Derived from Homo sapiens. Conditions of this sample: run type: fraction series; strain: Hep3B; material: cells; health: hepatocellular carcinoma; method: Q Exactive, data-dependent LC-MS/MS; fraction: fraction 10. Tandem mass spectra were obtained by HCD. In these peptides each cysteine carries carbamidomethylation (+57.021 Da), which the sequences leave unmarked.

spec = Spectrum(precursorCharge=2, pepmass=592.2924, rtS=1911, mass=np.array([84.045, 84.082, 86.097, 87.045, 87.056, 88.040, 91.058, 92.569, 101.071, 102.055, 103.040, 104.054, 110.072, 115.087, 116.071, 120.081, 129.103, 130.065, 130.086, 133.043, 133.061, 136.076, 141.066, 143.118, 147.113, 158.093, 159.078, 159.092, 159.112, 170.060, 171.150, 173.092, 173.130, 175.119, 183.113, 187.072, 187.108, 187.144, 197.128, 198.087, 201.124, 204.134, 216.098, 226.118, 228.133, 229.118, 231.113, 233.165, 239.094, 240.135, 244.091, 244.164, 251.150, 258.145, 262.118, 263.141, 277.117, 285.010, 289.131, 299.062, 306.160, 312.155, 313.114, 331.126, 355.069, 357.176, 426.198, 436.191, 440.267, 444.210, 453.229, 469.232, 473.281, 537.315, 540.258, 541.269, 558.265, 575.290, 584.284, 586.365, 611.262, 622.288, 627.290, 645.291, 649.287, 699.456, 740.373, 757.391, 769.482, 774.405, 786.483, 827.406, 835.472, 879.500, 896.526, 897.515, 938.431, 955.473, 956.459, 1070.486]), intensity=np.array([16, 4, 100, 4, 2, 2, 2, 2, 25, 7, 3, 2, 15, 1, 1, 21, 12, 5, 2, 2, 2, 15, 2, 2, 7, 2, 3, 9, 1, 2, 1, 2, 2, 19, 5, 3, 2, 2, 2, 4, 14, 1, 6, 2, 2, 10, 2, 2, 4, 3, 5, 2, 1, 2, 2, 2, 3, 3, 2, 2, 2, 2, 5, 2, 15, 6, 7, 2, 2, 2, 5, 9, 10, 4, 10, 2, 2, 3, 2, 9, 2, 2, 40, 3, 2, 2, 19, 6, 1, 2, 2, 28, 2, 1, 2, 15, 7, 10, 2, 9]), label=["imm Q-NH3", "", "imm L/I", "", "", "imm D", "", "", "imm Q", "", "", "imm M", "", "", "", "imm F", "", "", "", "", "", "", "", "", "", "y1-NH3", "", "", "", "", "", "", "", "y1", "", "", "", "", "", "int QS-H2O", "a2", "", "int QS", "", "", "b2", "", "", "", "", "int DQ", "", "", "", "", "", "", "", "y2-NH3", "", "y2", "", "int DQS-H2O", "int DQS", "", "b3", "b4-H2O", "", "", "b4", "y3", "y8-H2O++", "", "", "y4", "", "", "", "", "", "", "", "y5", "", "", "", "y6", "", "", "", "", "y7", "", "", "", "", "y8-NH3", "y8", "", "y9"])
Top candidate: LDQSISSFMR
Estimated probability: 99%
Modifications: none; Molecular formula: C50H82N14O17S; Monoisotopic mass: 1182.5703 Da; Mass error: -0.1 ppm; Matched intensity: 60%; Organism: Homo sapiens; Order taken from the database: none